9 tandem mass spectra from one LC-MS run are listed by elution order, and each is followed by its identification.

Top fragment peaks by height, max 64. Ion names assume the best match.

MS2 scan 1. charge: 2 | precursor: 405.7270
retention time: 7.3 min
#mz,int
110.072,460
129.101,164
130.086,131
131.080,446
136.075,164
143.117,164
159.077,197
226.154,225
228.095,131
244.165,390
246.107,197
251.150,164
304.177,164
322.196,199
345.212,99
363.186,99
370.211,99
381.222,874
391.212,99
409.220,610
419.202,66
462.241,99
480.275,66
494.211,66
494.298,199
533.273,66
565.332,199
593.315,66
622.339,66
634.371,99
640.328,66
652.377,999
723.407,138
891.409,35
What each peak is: 244.165 y2, 381.222 y3, 652.377 y6, 723.407 y7, 159.077 b2, 246.107 b3, 129.101 y1-H2O, 130.086 y1-NH3, 226.154 y2-H2O, 634.371 y6-H2O, 228.095 b3-H2O, 131.080 a2, 251.150 internal LH, 409.220 internal SALH, 110.072 imm(H)
First choice: SASALHPK, 99%
Share of listed intensity explained: 72%
Cleavages seen: 5 of 7
Neutral mass: 809.439 Da

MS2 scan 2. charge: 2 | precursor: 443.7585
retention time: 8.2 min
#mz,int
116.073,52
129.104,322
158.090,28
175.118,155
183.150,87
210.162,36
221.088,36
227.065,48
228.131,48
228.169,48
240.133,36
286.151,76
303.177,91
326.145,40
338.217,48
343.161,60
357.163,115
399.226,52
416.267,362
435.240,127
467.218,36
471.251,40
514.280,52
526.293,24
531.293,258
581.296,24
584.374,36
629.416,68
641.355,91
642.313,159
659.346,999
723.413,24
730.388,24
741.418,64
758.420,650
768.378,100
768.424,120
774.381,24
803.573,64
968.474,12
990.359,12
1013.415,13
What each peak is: 175.118 y1, 303.177 y2, 416.267 y3, 531.293 y4, 659.346 y5, 758.420 y6, 228.169 b2, 471.251 b4, 158.090 y1-NH3, 286.151 y2-NH3, 642.313 y5-NH3, 210.162 b2-H2O, 338.217 b3-H2O, 435.240 parent-NH3++, 343.161 internal VQD
First choice: KVQDLQR, 99%
Share of listed intensity explained: 66%
Cleavages seen: 6 of 6
Neutral mass: 885.502 Da

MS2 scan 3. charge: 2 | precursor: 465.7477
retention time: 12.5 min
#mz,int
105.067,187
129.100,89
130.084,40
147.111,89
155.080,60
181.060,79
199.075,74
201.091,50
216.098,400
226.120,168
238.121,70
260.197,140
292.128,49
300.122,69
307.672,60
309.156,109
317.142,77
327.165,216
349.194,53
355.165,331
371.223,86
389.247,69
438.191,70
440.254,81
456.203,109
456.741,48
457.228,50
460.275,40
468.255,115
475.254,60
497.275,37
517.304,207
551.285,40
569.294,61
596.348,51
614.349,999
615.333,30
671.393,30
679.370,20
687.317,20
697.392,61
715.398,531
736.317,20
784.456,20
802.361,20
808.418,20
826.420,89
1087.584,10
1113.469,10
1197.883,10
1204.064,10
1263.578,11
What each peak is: 147.111 y1, 260.197 y2, 460.275 y4, 614.349 y6, 715.398 y7, 216.098 b2, 317.142 b3, 130.084 y1-NH3, 371.223 y3-H2O, 697.392 y7-H2O, 349.194 y7-H2O++, 826.420 y8-NH3, 300.122 b3-NH3, 456.741 parent-H2O++, 457.228 parent-NH3++, 155.080 internal PG, 226.120 internal PGA, 309.156 internal QTP-H2O, 327.165 internal QTP
First choice: SQTPGAELK, 99%
Share of listed intensity explained: 61%
Cleavages seen: 5 of 8
Neutral mass: 929.481 Da

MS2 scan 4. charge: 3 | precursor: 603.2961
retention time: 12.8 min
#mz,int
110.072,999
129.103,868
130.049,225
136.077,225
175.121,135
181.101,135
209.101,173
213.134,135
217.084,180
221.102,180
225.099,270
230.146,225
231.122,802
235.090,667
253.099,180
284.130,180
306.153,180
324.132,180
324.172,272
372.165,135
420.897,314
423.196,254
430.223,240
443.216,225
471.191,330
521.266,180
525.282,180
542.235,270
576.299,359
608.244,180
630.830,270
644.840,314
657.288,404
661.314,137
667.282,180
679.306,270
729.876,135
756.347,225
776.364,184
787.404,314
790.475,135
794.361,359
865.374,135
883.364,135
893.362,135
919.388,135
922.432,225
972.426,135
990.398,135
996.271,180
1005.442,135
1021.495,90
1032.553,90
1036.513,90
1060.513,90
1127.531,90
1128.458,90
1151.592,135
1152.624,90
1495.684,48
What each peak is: 235.090 y2, 657.288 y6, 919.388 y8, 990.398 y9, 230.146 b2, 1151.592 b10, 576.299 b10++, 644.840 b11++, 729.876 b13++, 787.404 b14++, 130.049 y1-H2O, 217.084 y2-H2O, 423.196 internal DHAV, 110.072 imm(H)
First choice: TKKHSVHAFDHAVDSE, 90%
Share of listed intensity explained: 32%
Cleavages seen: 7 of 15
Neutral mass: 1806.866 Da

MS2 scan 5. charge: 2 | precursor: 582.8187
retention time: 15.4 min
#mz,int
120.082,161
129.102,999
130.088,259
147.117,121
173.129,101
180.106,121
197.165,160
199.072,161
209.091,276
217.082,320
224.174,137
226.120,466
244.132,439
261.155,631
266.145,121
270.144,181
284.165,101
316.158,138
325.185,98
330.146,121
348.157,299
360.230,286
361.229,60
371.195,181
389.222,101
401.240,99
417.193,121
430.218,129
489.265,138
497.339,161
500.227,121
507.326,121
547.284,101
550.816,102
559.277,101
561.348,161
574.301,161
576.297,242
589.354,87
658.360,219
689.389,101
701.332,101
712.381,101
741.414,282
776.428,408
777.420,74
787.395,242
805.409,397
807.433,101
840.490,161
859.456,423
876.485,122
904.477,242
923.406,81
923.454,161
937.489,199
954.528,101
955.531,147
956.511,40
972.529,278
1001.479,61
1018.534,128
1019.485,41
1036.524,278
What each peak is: 261.155 y2, 360.230 y3, 489.265 y4, 576.297 y5, 689.389 y6, 776.428 y7, 923.454 y8, 1036.524 y9, 389.222 b3, 805.409 b7, 904.477 b8, 1018.534 b9, 129.102 y1-H2O, 130.088 y1-NH3, 244.132 y2-NH3, 559.277 y5-NH3, 859.456 y8-CH4SO, 972.529 y9-CH4SO, 224.174 b2-H2O, 658.360 b6-H2O, 741.414 b7-CH4SO, 787.395 b7-H2O, 954.528 b9-CH4SO, 1001.479 b9-NH3, 361.229 a3, 777.420 a7, 876.485 a8, 550.816 parent-CH4SO++, 574.301 parent-NH3++, 330.146 internal LM[Oxidation]S-H2O, 348.157 internal LM[Oxidation]S
First choice: KLM[Oxidation]SLSEVNK, 99%
Share of listed intensity explained: 61%
Cleavages seen: 9 of 9
Neutral mass: 1163.623 Da

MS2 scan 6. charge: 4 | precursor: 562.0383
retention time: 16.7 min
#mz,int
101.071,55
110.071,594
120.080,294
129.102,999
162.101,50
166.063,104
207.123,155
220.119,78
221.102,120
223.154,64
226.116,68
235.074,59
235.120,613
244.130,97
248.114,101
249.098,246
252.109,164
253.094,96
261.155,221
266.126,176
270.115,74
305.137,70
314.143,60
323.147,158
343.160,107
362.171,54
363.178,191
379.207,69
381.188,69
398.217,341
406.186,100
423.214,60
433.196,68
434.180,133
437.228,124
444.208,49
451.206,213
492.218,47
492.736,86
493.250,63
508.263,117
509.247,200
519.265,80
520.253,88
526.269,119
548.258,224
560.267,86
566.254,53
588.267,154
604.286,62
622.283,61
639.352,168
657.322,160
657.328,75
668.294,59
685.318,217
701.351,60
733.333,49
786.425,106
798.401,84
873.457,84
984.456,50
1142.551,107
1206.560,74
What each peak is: 261.155 y2, 398.217 y3, 526.269 y4, 639.352 y5, 786.425 y6, 873.457 y7, 437.228 y7++, 1206.560 y10, 129.102 y1-H2O, 244.130 y2-NH3, 381.188 y3-NH3, 508.263 y4-H2O, 509.247 y4-NH3, 1142.551 y10-CH4SO, 314.143 internal QGQ, 323.147 internal HQG, 363.178 internal PHQ, 379.207 internal QHI, 451.206 internal HQGQ, 493.250 internal LQHN, 548.258 internal PHQGQ, 685.318 internal PHQGQH, 101.071 imm(Q), 110.071 imm(H), 120.080 imm(F)
First choice: IKPHQGQHIGEM[Oxidation]SFLQHNK, 90%
Share of listed intensity explained: 55%
Cleavages seen: 7 of 18
Neutral mass: 2244.124 Da

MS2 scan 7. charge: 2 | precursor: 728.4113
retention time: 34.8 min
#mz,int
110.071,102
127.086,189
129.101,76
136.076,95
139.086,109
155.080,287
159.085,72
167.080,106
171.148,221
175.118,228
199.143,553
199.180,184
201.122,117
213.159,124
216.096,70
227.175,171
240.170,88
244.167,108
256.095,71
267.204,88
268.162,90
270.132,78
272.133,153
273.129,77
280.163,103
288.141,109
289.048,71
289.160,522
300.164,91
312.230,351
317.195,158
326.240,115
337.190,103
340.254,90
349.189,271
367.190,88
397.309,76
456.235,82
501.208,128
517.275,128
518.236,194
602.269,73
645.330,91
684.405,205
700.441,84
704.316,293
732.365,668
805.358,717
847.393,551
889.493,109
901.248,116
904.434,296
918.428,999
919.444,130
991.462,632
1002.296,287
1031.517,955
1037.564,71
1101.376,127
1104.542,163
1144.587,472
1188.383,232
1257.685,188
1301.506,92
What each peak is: 175.118 y1, 317.195 y3, 517.275 y5, 645.330 y6, 732.365 y7, 847.393 y8, 918.428 y9, 1031.517 y10, 1144.587 y11, 1257.685 y12, 199.143 b2, 312.230 b3, 300.164 y3-NH3, 171.148 a2, 199.180 internal LL-CO, 213.159 internal VL, 227.175 internal LL
First choice: VVLLLADSQAEAAR, 99%
Share of listed intensity explained: 45%
Cleavages seen: 10 of 13
Neutral mass: 1454.808 Da

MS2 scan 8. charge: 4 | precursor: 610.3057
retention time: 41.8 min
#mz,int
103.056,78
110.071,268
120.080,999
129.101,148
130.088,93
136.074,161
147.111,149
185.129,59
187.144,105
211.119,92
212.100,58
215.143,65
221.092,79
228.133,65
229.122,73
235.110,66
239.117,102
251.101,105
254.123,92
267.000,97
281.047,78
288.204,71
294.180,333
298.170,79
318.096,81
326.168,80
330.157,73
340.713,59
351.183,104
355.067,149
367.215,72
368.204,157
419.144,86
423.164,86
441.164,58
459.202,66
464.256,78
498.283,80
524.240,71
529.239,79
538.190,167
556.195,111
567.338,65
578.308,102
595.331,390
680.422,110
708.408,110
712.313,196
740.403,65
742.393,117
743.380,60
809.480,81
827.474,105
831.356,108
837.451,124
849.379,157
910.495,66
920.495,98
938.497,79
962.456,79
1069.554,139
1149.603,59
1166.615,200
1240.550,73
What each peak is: 147.111 y1, 294.180 y2, 524.240 y4, 712.313 y6, 849.379 y7, 962.456 y8, 1240.550 y10, 742.393 b6, 129.101 y1-H2O, 130.088 y1-NH3, 831.356 y7-H2O, 368.204 internal PNR, 529.239 internal DYLH, 595.331 internal PNRLN, 110.071 imm(H), 120.080 imm(F), 136.074 imm(Y)
First choice: FPNRLNLETIDYLHTSDDFK, 90%
Share of listed intensity explained: 46%
Cleavages seen: 8 of 19
Neutral mass: 2437.194 Da

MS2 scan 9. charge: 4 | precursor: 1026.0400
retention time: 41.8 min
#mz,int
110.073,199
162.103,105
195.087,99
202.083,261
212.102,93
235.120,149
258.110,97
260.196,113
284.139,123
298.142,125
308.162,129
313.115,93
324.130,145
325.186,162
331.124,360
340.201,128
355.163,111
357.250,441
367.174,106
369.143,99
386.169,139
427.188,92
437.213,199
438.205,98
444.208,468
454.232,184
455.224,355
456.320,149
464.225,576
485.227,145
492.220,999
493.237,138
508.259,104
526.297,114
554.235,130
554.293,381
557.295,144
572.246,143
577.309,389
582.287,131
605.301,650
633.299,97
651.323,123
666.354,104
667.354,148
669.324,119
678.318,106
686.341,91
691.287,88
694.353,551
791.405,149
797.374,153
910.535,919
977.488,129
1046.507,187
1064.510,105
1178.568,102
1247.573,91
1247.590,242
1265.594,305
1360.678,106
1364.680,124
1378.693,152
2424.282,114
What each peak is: 260.196 y2, 357.250 y3, 456.320 y4, 910.535 y8, 2424.282 y22, 202.083 b2, 331.124 b3, 444.208 b4, 557.295 b5, 694.353 b6, 791.405 b7, 977.488 b8, 1064.510 b9, 1178.568 b10, 1265.594 b11, 633.299 b11++, 1378.693 b12, 313.115 b3-H2O, 427.188 b4-NH3, 1046.507 b9-H2O, 1247.573 b11-H2O, 1360.678 b12-H2O, 666.354 a6, 195.087 internal GH, 212.102 internal PN, 235.120 internal HP, 258.110 internal QE, 284.139 internal PW, 298.142 internal PAE, 324.130 internal EGH, 325.186 internal PVQ, 340.201 internal PNK, 355.163 internal PAEG, 386.169 internal QEQ, 437.213 internal EGHI, 454.232 internal PVQE, 455.224 internal PNKD, 492.220 internal PAEGH, 554.293 internal PNKDV, 572.246 internal PWSNS, 582.287 internal PVQEQ, 605.301 internal PAEGHI, 669.324 internal PVQEQS, 110.073 imm(H)
First choice: NSELIHPWSNSIISVPAEGHIPVQEQSQIPNKDVPLK, 90%
Share of listed intensity explained: 76%
Cleavages seen: 16 of 36
Neutral mass: 4100.131 Da

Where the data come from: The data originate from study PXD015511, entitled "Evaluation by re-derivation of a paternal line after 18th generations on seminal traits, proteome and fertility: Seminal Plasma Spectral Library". Species of origin: Oryctolagus cuniculus. Conditions of this sample: strain: paternal line R; material: seminal plasma; extract: 1D SDS-PAGE gel slices, in-gel trypsin digest. Digestion was done with trypsin. The experiment used TripleTOF 5600 as its mass spectrometer.